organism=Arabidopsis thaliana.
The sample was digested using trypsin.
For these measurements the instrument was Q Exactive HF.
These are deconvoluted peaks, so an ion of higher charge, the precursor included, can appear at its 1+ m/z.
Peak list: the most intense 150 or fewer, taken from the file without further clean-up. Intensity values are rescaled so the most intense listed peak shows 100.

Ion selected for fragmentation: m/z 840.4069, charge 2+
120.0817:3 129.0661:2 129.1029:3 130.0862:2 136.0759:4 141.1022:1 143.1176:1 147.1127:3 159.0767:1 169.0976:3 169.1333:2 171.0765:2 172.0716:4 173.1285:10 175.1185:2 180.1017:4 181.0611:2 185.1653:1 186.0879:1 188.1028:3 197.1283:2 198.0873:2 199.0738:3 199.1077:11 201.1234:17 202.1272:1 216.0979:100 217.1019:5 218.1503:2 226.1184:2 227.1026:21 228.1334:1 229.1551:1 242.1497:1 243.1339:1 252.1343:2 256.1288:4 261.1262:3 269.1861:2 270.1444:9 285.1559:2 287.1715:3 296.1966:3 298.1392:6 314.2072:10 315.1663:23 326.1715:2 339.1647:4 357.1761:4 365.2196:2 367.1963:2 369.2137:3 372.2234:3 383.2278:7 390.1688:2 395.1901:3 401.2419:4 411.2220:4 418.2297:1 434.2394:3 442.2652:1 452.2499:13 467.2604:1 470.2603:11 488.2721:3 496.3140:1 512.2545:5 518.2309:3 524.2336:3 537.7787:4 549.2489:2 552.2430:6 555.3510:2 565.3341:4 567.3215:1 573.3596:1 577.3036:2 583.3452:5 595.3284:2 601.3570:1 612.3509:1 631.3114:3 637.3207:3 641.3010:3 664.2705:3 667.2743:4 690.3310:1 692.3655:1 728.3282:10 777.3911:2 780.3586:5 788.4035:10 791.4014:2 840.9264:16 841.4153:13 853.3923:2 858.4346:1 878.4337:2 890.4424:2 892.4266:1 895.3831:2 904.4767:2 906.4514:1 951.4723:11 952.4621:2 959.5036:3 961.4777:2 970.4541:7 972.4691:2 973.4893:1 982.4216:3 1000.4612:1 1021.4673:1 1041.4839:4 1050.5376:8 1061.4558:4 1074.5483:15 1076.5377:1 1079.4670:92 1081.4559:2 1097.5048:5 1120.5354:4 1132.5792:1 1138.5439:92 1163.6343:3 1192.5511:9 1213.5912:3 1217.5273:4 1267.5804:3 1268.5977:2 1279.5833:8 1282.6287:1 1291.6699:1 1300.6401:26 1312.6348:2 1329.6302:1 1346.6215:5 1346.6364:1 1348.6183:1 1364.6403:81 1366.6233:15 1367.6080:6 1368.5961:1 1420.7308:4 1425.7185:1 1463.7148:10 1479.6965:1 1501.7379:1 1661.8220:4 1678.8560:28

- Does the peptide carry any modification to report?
  Reportable modification: yes; carbamidomethylation on C12.

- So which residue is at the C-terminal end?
  The residue is lysine (K).

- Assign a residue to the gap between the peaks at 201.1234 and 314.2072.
  For a gap of 113.0838, the match is leucine or isoleucine (L/I), with residue mass 113.0841.

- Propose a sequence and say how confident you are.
  SLISSLPSDIDC[Carbamidomethyl]SGTK - 99%

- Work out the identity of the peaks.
  * 1079.47 = y10
* 201.12 = b2
* 1366.62 = y13
* 470.26 = b5-H2O
* 314.21 = b3
* 173.13 = a2
* 1192.55 = y11
* 1279.58 = y12
* 383.23 = b4-H2O
* 552.24 = y5
* 583.35 = b6-H2O
* 780.36 = y7
* 1061.46 = y10-H2O
* 401.24 = b4
* 667.27 = y6
* 147.11 = y1
* 488.27 = b5
* 287.17 = y3-H2O
* 982.42 = y9
* 129.10 = y1-H2O
* 296.20 = b3-H2O
* 895.38 = y8
* 130.09 = y1-NH3
* 573.36 = a6
* 1479.70 = y14
* 601.36 = b6
* 202.13 = b2 M+1

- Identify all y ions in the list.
  y1, y5, y6, y7, y8, y9, y10, y11, y12, y13 and y14.

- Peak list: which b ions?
  b2, b3, b4, b5 and b6.

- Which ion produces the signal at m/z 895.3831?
  At m/z 895.3831 the ion is y8, which denotes the last 8 residues (DIDCSGTK), charge 1+.

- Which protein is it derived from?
  Cytosolic sulfotransferase 8 (SOT8, Q9FX56), residues 27 to 42; the same sequence is also encoded elsewhere (other genes: 4).